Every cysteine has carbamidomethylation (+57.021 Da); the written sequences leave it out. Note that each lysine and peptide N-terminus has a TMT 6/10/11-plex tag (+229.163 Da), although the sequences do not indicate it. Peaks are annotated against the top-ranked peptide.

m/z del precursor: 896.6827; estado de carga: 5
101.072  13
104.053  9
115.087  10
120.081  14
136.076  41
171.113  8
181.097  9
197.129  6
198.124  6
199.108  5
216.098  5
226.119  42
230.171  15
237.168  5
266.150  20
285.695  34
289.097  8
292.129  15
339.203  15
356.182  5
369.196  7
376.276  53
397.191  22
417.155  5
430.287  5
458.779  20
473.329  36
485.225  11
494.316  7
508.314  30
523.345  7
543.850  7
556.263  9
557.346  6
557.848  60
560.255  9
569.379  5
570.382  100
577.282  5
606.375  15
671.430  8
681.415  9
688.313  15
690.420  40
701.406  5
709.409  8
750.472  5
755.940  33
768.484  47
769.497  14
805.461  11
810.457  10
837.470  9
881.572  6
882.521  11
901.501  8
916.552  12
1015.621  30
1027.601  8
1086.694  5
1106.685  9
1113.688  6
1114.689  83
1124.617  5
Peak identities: 376.276 is y1 +K, 473.329 is y2 +P, 237.168 is y2++, 570.382 is y3 +P, 285.695 is y3++, 671.430 is y4 +T, 768.484 is y5 +P, 881.572 is y6 +L, 1106.685 is y8 +PQ, 916.552 is b4, 458.779 is b4++, 1015.621 is b5 +V, 508.314 is b5++, 1114.689 is b6 +V, 557.848 is b6++, 606.375 is b7++ +P, 690.420 is b9++ +PA, 755.940 is b10++ +M, 837.470 is b11++ +Y, 901.501 is b12++ +Q, 750.472 is y5-H2O, 810.457 is y13-H2O++, 769.497 is b3-H2O, 681.415 is b9-H2O++, 1086.694 is a6, 171.113 is int. GL, 181.097 is int. PT-H2O, 197.129 is int. VP, 198.124 is int. PQ-CO, 199.108 is int. PT, 216.098 is int. SQ, 226.119 is int. PQ, 266.150 is int. PPA, 289.097 is int. CQ, 292.129 is int. YQ, 339.203 is int. PQL, 397.191 is int. PPAM, 417.155 is int. CQQ, 560.255 is int. PPAMY, 688.313 is int. PPAMYQ, 101.072 is Imm-Q, 104.053 is Imm-M, 120.081 is Imm-F, 136.076 is Imm-Y, 230.171 is whole tag
Rank 1: KAEEVVPPAMYQFSQYVCQQTGLEMPQLPTPPK 90%
Chemical formula: C194[13C]12H323N44[15N]3O57S3 | Theoretical neutral mass: 4478.3297 Da | Precursor mass error: +10.6 ppm | Intensity explained: 88% | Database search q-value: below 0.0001 | From protein: MICOS complex subunit MIC13 (Micos13, Q8R404) | Position in protein: 43-75 | Taxon: Mus musculus | Stretches of unproven order: K1-E4, P8-A9, F13-M25, P26-Q27

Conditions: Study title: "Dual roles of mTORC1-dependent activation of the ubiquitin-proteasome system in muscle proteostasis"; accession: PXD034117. The biological material was derived from Mus musculus. The sample: material: skeletal muscle. The proteins were cleaved with trypsin. Instrument | Q Exactive HF.